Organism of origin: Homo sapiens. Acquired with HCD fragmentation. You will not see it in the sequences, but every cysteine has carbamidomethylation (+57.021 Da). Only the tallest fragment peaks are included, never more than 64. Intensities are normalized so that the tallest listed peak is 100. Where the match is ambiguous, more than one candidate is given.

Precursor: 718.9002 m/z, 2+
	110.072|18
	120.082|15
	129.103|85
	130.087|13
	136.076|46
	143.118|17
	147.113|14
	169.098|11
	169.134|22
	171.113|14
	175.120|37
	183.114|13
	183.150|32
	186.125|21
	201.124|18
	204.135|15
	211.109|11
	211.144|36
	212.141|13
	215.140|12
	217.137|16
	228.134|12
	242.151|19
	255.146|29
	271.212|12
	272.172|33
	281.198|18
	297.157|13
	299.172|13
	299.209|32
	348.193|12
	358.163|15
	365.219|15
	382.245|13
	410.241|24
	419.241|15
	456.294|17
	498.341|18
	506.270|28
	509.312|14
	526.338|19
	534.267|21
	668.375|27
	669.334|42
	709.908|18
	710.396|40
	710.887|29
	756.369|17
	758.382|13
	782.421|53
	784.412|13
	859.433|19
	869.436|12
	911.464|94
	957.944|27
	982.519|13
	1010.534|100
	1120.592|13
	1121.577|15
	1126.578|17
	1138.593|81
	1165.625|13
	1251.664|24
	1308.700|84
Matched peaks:
| m/z | ion |
|---|---|
| 175.120 | y1 +R |
| 272.172 | y2 +P |
| 419.241 | y3 +F |
| 506.270 | y4 +S |
| 669.334 | y5 +Y |
| 782.421 | y6 +L |
| 911.464 | y7 +E |
| 1010.534 | y8 +V |
| 1138.593 | y9 +Q |
| 1308.700 | y11 +GI |
| 186.125 | b2 +KG |
| 299.209 | b3 +I |
| 526.338 | b5 +QV |
| 1165.625 | b10 |
| 255.146 | y2-NH3 |
| 1120.592 | y9-H2O |
| 169.098 | b2-NH3 |
| 281.198 | b3-H2O |
| 410.241 | b4-NH3 |
| 509.312 | b5-NH3 |
| 271.212 | a3 |
| 498.341 | a5 |
| 143.118 | int. GI-CO |
| 171.113 | int. GI |
| 228.134 | int. QV |
| 242.151 | int. IQ |
| 299.172 | int. GIQ |
| 120.082 | immonium F |
| 136.076 | immonium Y |
Peptide candidates:
- KGIQVELYSFPR: confident
Chemical formula: C67H105N17O18; Mass error: +2.4 ppm; Explained intensity: 57%; Protein match: Vascular cell adhesion protein 1 (VCAM1, P19320); Protein positions: 394-405; Neutral mass: 1435.786 Da; Residues the ladder does not order: none